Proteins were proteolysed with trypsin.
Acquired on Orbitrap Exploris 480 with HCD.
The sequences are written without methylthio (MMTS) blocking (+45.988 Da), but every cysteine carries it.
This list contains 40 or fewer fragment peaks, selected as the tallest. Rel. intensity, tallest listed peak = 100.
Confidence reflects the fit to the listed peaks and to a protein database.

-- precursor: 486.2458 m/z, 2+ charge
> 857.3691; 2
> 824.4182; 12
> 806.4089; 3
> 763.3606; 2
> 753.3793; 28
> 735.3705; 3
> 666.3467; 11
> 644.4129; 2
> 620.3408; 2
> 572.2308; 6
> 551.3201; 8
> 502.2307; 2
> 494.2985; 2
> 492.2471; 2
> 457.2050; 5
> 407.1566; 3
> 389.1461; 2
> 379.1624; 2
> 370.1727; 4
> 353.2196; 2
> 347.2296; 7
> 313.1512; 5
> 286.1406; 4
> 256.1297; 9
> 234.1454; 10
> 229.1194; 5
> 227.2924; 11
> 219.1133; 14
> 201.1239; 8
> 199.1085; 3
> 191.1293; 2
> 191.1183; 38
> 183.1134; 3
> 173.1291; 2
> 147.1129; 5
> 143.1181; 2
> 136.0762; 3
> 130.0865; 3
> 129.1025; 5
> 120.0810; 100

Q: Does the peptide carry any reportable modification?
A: Yes, it is modified: deamidation on N4.

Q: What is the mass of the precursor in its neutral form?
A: Multiplying (m/z − 1.00728) by 2 gives a neutral mass of 970.477 Da.

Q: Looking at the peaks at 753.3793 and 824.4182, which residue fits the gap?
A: They sit 71.0389 apart, and that matches alanine (A) (residue mass 71.0371).

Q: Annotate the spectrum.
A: y1 (147.1129); y2 (234.1454); y3 (347.2296); y4 (494.2985); y5 (551.3201); y6 (666.3467); y7 (753.3793); y8 (824.4182); b2 (219.1133); y1-H2O (129.1025); y1-NH3 (130.0865); y7-H2O (735.3705); y8-H2O (806.4089); a2 (191.1183); int LS-CO (173.1291); int LS-H2O (183.1134); int LS (201.1239); int SN(deam)GF (407.1566); imm(F) (120.0810)

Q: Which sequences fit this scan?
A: FASN(deam)GFLSK (99%)

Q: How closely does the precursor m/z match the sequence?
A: The expected m/z is 486.2453, making the error +1.1 ppm.

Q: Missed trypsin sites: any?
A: No.

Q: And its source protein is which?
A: Microtubule-associated protein 70-1 (MAP70.1, Q9C9X0), residues 420 to 428 (other genes whose proteins hold it: 2).